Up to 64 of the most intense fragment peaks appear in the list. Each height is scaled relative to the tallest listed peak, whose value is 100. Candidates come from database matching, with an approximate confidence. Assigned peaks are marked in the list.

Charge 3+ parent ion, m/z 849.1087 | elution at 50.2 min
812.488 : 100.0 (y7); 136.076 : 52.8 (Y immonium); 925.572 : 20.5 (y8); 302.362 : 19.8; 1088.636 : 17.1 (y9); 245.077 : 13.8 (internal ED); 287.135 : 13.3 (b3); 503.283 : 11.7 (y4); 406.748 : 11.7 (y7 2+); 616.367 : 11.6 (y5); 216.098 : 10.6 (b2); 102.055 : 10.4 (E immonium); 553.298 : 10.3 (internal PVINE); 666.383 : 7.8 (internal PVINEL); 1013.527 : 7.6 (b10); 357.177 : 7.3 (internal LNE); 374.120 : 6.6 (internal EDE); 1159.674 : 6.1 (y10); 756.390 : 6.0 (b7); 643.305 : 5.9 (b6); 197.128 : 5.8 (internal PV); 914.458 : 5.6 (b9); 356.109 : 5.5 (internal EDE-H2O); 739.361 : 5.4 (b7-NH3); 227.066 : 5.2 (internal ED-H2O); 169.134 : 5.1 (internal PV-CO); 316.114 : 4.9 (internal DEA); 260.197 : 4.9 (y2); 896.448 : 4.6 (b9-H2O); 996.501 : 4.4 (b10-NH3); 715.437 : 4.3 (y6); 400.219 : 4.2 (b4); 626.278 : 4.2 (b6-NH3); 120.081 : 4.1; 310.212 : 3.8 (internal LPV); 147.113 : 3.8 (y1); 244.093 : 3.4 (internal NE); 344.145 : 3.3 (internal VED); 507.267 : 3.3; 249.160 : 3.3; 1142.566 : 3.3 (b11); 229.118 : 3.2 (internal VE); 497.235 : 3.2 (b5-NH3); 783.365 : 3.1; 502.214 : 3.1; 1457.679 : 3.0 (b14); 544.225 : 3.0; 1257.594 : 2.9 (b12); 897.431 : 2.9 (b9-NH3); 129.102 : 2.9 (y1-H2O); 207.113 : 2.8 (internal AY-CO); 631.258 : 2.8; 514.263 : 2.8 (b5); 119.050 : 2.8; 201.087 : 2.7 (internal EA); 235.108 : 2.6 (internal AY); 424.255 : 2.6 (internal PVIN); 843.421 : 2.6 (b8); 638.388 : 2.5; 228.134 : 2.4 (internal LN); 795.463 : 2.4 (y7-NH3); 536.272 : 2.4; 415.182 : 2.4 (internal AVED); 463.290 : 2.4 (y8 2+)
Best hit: TNALNELSAVEDEAYLPVINELK
Est. probability: 99%
Modifications: none; Monoisotopic mass: 2544.2959 Da; Precursor mass error: +3.3 ppm; Share of listed intensity explained: 90%; Neutral mass: 2544.304 Da; Residues whose order the peaks leave open: T1-N2, N20-E21

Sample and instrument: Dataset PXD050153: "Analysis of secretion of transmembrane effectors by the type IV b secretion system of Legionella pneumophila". In terms of species, the sample is from Legionella pneumophila. Digestion of the proteins employed trypsin. Fragmentation: HCD; instrument: Q Exactive.